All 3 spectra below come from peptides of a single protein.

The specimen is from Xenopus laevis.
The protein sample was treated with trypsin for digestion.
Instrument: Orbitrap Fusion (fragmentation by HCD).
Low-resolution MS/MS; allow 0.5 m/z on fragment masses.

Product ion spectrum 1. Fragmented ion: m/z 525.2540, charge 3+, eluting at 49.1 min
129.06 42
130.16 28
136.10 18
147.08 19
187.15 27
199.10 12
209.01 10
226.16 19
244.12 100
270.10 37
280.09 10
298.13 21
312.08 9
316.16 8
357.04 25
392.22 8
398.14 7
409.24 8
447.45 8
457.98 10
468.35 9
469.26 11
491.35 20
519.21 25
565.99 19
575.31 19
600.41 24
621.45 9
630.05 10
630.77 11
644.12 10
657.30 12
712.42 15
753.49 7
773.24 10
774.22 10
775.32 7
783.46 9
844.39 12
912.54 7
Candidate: QWESMEAHAFLPK, probability 99%
Explained peaks:
129.06 42 y1-H2O+
130.16 28 unknown
136.10 18 unknown
147.08 19 y1+
187.15 27 unknown
199.10 12 unknown
209.01 10 unknown
226.16 19 y2-H2O+
244.12 100 y2+
270.10 37 unknown
280.09 10 unknown
298.13 21 b2-NH3+
312.08 9 unknown
316.16 8 unknown
357.04 25 y6++ or y3+
392.22 8 y7++
398.14 7 unknown
409.24 8 unknown
447.45 8 unknown
457.98 10 unknown
468.35 9 unknown
469.26 11 unknown
491.35 20 b8-H2O++
519.21 25 precursor-H2O+++
565.99 19 y10++
575.31 19 y5+
600.41 24 b10-H2O++
621.45 9 y11-H2O++
630.05 10 unknown
630.77 11 y11++
644.12 10 b5-H2O+
657.30 12 unknown
712.42 15 y6+
753.49 7 unknown
773.24 10 b6-H2O+
774.22 10 unknown
775.32 7 unknown
783.46 9 y7+
844.39 12 unknown
912.54 7 y8+

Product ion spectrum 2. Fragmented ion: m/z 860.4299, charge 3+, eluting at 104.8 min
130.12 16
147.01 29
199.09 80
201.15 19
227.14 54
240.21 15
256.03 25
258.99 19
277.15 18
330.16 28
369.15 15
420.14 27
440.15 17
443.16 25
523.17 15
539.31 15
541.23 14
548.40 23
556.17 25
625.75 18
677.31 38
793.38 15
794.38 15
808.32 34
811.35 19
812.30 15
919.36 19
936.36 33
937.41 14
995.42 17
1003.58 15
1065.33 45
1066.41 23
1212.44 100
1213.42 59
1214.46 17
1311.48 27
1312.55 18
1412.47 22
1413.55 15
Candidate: IIEEAPASIATATVFEQMEQCAVK, probability 99%
Explained peaks:
130.12 16 unknown
147.01 29 y1+
199.09 80 a2+
201.15 19 unknown
227.14 54 b2+
240.21 15 unknown
256.03 25 unknown
258.99 19 unknown
277.15 18 unknown
330.16 28 unknown
369.15 15 unknown
420.14 27 y4+
440.15 17 unknown
443.16 25 unknown
523.17 15 unknown
539.31 15 unknown
541.23 14 unknown
548.40 23 unknown
556.17 25 b5+
625.75 18 b13-H2O++
677.31 38 y6+
793.38 15 unknown
794.38 15 unknown
808.32 34 y7+
811.35 19 b8+
812.30 15 unknown
919.36 19 y8-NH3+ or y17-H2O++
936.36 33 y8+
937.41 14 y8+ iso1
995.42 17 b10+
1003.58 15 y19-H2O++
1065.33 45 y9+
1066.41 23 y9+ iso1
1212.44 100 y10+
1213.42 59 y10+ iso1
1214.46 17 unknown
1311.48 27 y11+
1312.55 18 y11+ iso1
1412.47 22 y12+
1413.55 15 y12+ iso1

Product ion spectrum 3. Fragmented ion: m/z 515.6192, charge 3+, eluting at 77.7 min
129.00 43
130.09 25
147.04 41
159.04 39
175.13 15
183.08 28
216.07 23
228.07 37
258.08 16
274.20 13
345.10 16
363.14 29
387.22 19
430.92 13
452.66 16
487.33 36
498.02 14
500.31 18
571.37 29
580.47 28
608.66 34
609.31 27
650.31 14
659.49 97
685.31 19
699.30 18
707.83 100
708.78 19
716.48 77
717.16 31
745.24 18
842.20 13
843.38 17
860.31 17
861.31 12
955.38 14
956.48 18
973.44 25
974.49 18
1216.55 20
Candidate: INTGWLDRLISEK, probability 99%
Explained peaks:
129.00 43 y1-H2O+
130.09 25 unknown
147.04 41 y1+
159.04 39 W immonium
175.13 15 unknown
183.08 28 unknown
216.07 23 unknown
228.07 37 b2+
258.08 16 y2-H2O+
274.20 13 unknown
345.10 16 y3-H2O+
363.14 29 y3+
387.22 19 y9+++
430.92 13 y7++
452.66 16 unknown
487.33 36 y8++
498.02 14 unknown
500.31 18 unknown
571.37 29 y9-H2O++ or y5-H2O+
580.47 28 y9++
608.66 34 y10++
609.31 27 unknown
650.31 14 y11-H2O++
659.49 97 y11++
685.31 19 b6+
699.30 18 unknown
707.83 100 unknown
708.78 19 unknown
716.48 77 y12++
717.16 31 unknown
745.24 18 unknown
842.20 13 unknown
843.38 17 y7-NH3+
860.31 17 y7+
861.31 12 y7+ iso1
955.38 14 unknown
956.48 18 b8+
973.44 25 y8+
974.49 18 y8+ iso1
1216.55 20 y10+

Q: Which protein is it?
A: acetyl-CoA carboxylase (acaca.S, A0A1L8H7I7).